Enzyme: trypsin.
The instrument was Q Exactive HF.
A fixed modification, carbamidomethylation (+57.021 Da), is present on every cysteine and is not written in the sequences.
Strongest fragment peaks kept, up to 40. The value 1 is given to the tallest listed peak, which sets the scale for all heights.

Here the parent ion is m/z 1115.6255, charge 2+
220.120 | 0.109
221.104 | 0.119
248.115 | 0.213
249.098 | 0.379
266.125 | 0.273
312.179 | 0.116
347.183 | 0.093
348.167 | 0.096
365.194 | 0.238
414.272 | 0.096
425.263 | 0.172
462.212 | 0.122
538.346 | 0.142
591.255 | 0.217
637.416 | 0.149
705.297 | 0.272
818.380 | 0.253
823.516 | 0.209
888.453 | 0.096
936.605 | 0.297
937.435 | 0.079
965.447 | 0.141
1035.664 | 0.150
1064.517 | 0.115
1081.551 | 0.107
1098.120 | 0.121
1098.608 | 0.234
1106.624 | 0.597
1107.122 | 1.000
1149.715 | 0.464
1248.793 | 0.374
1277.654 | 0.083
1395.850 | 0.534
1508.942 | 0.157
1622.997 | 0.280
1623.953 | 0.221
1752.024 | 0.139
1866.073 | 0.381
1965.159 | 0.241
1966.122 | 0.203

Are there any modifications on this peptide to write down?
None.

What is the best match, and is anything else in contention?
QHVNENLFVNVLSVVILHR - firm

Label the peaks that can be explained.
248.115	b2-H2O
249.098	b2-NH3
266.125	b2
312.179	y2
347.183	b3-H2O
348.167	b3-NH3
365.194	b3
425.263	y3
462.212	b4-NH3
538.346	y4
591.255	b5-NH3
637.416	y5
705.297	b6-NH3
818.380	b7-NH3
823.516	y7
936.605	y8
965.447	b8-NH3
1035.664	y9
1064.517	b9-NH3
1081.551	b9
1106.624	prec-H2O(2+)
1107.122	prec-NH3(2+)
1149.715	y10
1248.793	y11
1395.850	y12
1508.942	y13
1622.997	y14
1752.024	y15
1866.073	y16
1965.159	y17

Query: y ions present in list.
y2, y3, y4, y5, y7, y8, y9, y10, y11, y12, y13, y14, y15, y16 and y17.

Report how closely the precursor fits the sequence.
The theoretical m/z is 1115.6264, which gives an error of -0.8 ppm.